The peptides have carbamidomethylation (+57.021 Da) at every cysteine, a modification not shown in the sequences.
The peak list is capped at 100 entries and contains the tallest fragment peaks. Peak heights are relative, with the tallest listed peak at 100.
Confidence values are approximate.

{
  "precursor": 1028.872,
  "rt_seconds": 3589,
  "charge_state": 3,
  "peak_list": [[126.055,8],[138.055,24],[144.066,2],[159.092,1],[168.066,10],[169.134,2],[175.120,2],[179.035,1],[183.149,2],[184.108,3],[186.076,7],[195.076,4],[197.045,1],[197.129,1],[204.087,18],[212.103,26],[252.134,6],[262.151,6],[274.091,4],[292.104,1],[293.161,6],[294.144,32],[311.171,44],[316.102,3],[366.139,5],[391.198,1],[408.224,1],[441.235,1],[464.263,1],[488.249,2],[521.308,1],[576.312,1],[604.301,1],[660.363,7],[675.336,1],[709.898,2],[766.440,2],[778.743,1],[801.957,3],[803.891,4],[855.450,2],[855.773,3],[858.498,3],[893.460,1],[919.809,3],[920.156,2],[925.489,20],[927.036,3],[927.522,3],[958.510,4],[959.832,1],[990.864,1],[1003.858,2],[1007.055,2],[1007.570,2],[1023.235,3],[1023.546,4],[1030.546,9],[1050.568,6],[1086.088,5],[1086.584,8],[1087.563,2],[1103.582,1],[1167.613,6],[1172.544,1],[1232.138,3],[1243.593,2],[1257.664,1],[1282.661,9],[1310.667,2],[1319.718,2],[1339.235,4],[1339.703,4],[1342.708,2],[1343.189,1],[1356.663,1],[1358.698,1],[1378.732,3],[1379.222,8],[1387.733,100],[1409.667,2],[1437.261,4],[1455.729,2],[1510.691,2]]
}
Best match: NPVPITEYASCHLALVPAHAVVTRPESR
Reliability: very high, 99%
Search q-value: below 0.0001; Measured neutral mass: 3083.594 Da; Residues whose order the peaks leave open: P17-A18, H19-R24
Ions assigned:
- internal-PV-CO, 169.13
- y1+, 175.12
- a2+, 184.11
- b2-NH3+, 195.08
- internal-PV, 197.13
- b2+, 212.10
- y2+, 262.15
- b3-H2O+, 293.16
- b3-NH3+, 294.14
- b3+, 311.17
- y3+, 391.20
- b4+, 408.22
- internal-PITE, 441.24
- y4+, 488.25
- b5+, 521.31
- y10++, 576.31
- internal-PITEY, 604.30
- y12++, 660.36
- internal-PITEYA, 675.34
- y13++, 709.90
- y14++, 766.44
- y15++, 801.96
- y16++, 858.50
- y25+++, 925.49
- y17++, 927.04
- y26+++, 958.51
- y27+++, 990.86
- y18++, 1007.06
- y19++, 1050.57
- y20++, 1086.09
- y20++ isotope, 1086.58
- y21++, 1167.61
- y22++, 1232.14
- y23++, 1282.66
- y12+, 1319.72
- y25-H2O++, 1378.73
- y25-NH3++, 1379.22
- y25++, 1387.73
- y26++, 1437.26

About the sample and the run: Sample: Dicentrarchus labrax. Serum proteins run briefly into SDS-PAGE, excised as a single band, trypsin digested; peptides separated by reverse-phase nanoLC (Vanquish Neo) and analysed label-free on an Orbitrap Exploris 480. Protease used: trypsin. The mass spectrometer used for acquisition was Orbitrap Exploris 480.